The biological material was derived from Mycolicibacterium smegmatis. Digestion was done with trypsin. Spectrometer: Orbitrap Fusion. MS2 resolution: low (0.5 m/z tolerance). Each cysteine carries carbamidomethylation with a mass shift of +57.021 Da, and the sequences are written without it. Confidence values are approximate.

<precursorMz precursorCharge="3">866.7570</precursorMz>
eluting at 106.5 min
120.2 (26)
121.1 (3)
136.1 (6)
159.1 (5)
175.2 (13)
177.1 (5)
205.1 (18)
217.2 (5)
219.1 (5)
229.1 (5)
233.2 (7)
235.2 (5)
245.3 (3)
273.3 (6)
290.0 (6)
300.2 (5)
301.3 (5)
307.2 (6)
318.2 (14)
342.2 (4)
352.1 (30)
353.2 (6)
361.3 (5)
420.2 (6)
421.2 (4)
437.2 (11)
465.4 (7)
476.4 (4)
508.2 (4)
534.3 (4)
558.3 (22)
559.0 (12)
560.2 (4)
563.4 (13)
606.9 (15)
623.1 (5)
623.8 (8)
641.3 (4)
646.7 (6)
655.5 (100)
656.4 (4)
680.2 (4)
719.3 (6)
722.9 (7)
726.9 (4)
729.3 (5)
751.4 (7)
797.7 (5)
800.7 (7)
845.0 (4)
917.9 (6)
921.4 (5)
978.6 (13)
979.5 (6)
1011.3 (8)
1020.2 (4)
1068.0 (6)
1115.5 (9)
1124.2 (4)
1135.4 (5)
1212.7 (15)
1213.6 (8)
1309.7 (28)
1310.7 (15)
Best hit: FGFLLDAFSYGAPPHGGIAFGWDR, 0.99
Formula: C126H168N30O31 | Monoisotopic mass: 2597.2492 Da | Error: -0.0 ppm | Matched intensity: 66% | Bond coverage: 15 of 23 | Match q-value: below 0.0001 | Protein match: Aspartate--tRNA(Asp/Asn) ligase (aspS, A0QWN3) | Protein positions: 514-537 | Species: Mycolicibacterium smegmatis | Neutral mass: 2597.249 Da | Order not fixed by the main ion series: F1-G2, L5-A7, S9-Y10, G11-A12, G17-I18, F20-G21, W22-D23
Matched peaks: {"immonium F": 120.2, "immonium Y": 136.1, "immonium W": 159.1, "y1": 175.2, "a2": 177.1, "b2": 205.1, "b3": 352.1, "b3 iso1": 353.2, "y12+++ or a4": 437.2, "b4": 465.4, "y3": 476.4, "y10++": 558.3, "y16+++": 563.4, "y11++": 606.9, "y12++": 655.5, "y5": 680.2, "y14++": 719.3, "y6": 751.4, "y17++": 917.9, "y8": 921.4, "y9": 978.6, "y9 iso1": 979.5, "y10": 1115.5, "y21++": 1124.2, "y11 or b23++": 1212.7, "y12": 1309.7, "y12 iso1": 1310.7}